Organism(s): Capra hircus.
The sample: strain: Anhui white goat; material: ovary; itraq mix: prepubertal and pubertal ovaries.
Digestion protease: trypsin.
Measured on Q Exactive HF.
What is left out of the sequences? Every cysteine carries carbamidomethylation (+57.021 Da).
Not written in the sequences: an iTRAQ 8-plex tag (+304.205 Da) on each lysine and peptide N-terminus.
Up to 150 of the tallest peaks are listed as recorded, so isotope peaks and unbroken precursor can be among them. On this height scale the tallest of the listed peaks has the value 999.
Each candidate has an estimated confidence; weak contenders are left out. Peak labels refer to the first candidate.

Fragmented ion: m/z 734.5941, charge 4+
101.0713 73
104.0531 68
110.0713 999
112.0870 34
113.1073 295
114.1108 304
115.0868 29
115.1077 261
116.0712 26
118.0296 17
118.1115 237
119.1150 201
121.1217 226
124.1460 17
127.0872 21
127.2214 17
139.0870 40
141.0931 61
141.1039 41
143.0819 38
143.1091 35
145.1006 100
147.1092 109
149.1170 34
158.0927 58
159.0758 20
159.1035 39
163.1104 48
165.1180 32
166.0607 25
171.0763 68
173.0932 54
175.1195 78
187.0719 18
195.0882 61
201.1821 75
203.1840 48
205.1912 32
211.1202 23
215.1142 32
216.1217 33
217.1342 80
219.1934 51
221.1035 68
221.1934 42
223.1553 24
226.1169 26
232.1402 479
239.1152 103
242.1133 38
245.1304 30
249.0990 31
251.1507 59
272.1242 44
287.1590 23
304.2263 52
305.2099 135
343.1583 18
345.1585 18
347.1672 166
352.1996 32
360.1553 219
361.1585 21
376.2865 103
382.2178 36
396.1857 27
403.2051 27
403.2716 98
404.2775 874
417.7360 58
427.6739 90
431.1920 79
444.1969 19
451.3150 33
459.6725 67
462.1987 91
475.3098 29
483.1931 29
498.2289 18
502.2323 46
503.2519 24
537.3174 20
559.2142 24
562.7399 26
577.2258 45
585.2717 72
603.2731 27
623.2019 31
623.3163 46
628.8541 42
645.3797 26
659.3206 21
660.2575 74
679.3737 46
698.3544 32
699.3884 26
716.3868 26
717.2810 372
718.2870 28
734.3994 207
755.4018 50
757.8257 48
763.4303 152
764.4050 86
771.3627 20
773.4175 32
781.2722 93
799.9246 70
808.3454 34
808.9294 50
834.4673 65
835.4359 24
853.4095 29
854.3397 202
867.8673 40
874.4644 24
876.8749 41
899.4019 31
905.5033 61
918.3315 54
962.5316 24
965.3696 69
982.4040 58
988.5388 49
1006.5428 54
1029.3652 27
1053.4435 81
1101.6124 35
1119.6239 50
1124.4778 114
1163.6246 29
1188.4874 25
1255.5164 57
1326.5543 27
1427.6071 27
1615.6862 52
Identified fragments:
y1 175.1195
y2 232.1402
y3 347.1672
y4 462.1987
y5 577.2258
y7 781.2722
y8 918.3315
y8 2+ 459.6725
y10 2+ 559.2142
y11 1188.4874
y12 2+ 660.2575
b1 404.2775
b4 763.4303
b5 834.4673
b6 905.5033
b7 1006.5428
b8 1119.6239
b9 2+ 628.8541
b10 2+ 679.3737
b12 2+ 773.4175
b13 2+ 808.9294
b14 2+ 874.4644
y1-NH3 158.0927
y2-NH3 215.1142
y7-CH4SO 717.2810
y8-CH4SO 854.3397
y8-CH4SO 2+ 427.6739
y9-NH3 1029.3652
y11-CH4SO 1124.4778
y12-CH4SO 1255.5164
y13-CH4SO 1326.5543
y16-CH4SO 1615.6862
b7-H2O 988.5388
b8-H2O 1101.6124
b12-H2O 2+ 764.4050
b13-H2O 2+ 799.9246
a1 376.2865
int. AA-CO 115.0868
int. AA 143.0819
int. DA-CO 159.0758
int. AT 173.0932
int. DA 187.0719
int. HG 195.0882
int. HT-CO 211.1202
int. PF-CO 217.1342
int. HT-H2O 221.1035
int. LH-CO 223.1553
int. HT 239.1152
int. PF 245.1304
int. LH 251.1507
int. AMAA 345.1585
int. TLH 352.1996
int. PFD 360.1553
int. PFDA 431.1920
int. PFDAA 502.2323
int. PFDAAT 603.2731
imm Q 101.0713
imm M 104.0531
imm H 110.0713
imm R-NH3 112.0870
cleaved tag 305.2099
reporter ion 113.1073
reporter ion 114.1108
reporter ion 115.1077
reporter ion 118.1115
reporter ion 119.1150
reporter ion 121.1217
int. PFD isotope 361.1585
y7-CH4SO isotope 718.2870
Peptide call: VPFDAATLHTSTAMAAQHGM[+15.9949]DDDGR (0.99)
PTMs: oxidation on M20
Formula: C115[13C]7H191N36[15N]O43S2
Calculated monoisotopic mass: 2934.3543 Da
Precursor mass error: -2.4 ppm
Bonds covered: 19 of 24
Measured neutral mass: 2934.347 Da